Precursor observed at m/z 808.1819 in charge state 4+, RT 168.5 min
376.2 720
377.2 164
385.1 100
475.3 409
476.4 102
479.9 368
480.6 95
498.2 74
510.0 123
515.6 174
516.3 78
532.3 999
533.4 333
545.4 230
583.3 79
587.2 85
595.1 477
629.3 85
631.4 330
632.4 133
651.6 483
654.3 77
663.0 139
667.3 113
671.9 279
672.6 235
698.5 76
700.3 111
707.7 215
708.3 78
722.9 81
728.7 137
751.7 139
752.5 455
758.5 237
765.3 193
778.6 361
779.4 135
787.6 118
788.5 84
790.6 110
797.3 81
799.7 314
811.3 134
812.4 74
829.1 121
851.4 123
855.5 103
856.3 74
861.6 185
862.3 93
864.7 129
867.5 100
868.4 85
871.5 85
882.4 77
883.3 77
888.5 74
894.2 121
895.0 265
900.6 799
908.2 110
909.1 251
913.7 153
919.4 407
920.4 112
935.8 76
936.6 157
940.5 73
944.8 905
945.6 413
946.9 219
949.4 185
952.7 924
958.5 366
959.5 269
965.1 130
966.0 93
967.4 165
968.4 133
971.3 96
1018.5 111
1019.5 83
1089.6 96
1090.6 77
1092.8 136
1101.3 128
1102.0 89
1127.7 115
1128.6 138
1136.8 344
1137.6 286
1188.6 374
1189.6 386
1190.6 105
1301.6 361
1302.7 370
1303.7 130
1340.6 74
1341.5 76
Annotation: {"376.2": "y1 +K(+229.16)", "475.3": "y2 +V", "532.3": "y3 +G", "631.4": "y4 +V", "861.6": "y6 +TE", "958.5": "y7 +P", "479.9": "y7^2", "671.9": "y11^2", "829.1": "y14^2 +QDA", "864.7": "y15^2 +A", "908.2": "y16^2 +S", "965.1": "y17^2 +N", "919.4": "b7", "1018.5": "b8 +V", "1089.6": "b9 +A", "1188.6": "b10 +V", "1301.6": "b11 +I", "708.3": "b12^2 +N", "787.6": "b14^2 +SA", "851.4": "b15^2 +Q", "909.1": "b16^2 +D", "944.8": "b17^2 +A", "1101.3": "b20^2 +PSE", "1136.8": "b21^2 +A", "940.5": "y7-18", "778.6": "b14-18^2", "1127.7": "b21-18^2", "1340.6": "b25-18^2", "377.2": "y1 isotope", "476.4": "y2 isotope", "533.4": "y3 isotope", "632.4": "y4 isotope", "920.4": "b7 isotope", "959.5": "y7 isotope", "1019.5": "b8 isotope", "1090.6": "b9 isotope", "1302.7": "b11 isotope"}
Suggested sequence: (+229.16)-GDGPYSLVAVINSAQDAPSEAPTEVGVK(+229.16) (very strong)
Formula: C136[13C]8H231N33[15N]2O48
Error: +2.0 ppm
Intensity explained: 47%
Bonds covered: 18 of 27
Protein match: Contactin-1 (CNTN1, Q12860)
Measured neutral mass: 3228.698 Da
Order not shown by the fragments: G1-L7, P18-E20, T23-E24

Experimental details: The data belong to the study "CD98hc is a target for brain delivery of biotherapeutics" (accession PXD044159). Sampled organism(s): Homo sapiens. Protease: trypsin. Precursors were fragmented using CID; instrument: Orbitrap Fusion. Expect fragment mass errors of up to 0.5 m/z.